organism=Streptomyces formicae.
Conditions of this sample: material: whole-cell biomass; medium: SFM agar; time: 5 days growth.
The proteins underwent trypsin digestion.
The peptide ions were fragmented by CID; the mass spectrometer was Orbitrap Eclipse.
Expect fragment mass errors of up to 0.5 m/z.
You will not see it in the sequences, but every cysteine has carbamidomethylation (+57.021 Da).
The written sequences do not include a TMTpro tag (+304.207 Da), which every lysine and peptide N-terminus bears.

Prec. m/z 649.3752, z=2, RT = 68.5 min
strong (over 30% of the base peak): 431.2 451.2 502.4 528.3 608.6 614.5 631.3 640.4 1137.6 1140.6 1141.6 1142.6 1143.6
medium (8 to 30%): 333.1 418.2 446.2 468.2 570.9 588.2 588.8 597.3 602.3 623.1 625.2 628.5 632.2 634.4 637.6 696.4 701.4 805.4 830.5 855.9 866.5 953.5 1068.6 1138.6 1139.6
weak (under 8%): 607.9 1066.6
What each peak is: 602.3 = y6 | 701.4 = y7 | 830.5 = y8 | 468.2 = b1 | 597.3 = b2 | 696.4 = b3 | 866.5 = b5 | 953.5 = b6 | 1066.6 = b7 | 528.3 = y5-NH3 | 640.4 = parent-H2O++
Proposed peptide: YEVGISLGR
Match confidence: 0.99
Mods: only the fixed ones
Chemical formula: C52[13C]7H97N13[15N]2O17
Monoisotopic mass: 1296.7362 Da
Matched intensity: 26%
Bonds covered: 6 of 8
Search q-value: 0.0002
Observed mass: 1296.736 Da
Stretches of unproven order: G4-I5, G8-R9